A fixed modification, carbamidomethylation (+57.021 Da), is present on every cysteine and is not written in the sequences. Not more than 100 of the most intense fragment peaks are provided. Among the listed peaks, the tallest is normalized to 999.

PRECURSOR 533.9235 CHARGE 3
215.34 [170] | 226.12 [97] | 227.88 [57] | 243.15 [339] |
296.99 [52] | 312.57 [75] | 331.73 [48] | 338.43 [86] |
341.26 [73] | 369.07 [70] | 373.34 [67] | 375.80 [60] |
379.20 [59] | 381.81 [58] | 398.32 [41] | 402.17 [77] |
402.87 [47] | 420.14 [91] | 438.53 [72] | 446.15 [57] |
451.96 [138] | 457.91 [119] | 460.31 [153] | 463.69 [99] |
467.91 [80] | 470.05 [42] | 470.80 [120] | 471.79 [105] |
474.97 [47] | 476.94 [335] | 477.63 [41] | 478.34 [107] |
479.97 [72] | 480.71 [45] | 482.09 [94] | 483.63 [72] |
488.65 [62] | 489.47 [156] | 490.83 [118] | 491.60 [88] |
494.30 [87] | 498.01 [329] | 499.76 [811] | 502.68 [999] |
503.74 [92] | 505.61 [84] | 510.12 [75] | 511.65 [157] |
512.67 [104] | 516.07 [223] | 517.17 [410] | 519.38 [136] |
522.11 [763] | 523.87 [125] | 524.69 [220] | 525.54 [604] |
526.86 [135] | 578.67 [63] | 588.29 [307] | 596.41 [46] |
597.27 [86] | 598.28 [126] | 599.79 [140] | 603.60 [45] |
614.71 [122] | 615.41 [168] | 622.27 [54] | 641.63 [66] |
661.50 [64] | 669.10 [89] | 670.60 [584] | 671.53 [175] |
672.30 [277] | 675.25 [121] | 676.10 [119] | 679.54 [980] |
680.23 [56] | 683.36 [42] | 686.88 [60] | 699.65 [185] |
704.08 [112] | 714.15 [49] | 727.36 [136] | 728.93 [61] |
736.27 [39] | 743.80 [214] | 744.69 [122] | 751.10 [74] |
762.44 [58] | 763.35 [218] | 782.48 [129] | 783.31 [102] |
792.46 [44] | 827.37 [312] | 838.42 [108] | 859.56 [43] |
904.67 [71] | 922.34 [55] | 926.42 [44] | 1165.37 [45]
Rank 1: LEESHQNSSADQVR (99%)
Modifications: none | Formula: C63H102N22O27 | Monoisotopic mass: 1598.7285 Da | Mass error: +12.6 ppm | Share of listed intensity explained: 28% | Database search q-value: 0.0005 | Order taken from the database: S4-H5, Q6-N7, Q12-R14
Peak assignments: 243.15 (b2); 381.81 (y7^2); 402.17 (y3); 420.14 (b7^2); 463.69 (b8^2); 502.68 (y9^2); 517.17 (y4); 588.29 (y5); 596.41 (b5); 599.79 (b11^2); 614.71 (y11^2); 675.25 (y6); 679.54 (y12^2); 743.80 (y13^2); 762.44 (y7); 838.42 (b7)

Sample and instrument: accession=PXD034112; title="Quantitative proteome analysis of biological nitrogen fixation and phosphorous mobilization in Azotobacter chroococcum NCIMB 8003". Enzyme: trypsin. Run on Orbitrap Fusion, fragmented with CID. MS2 resolution: low (0.5 m/z tolerance).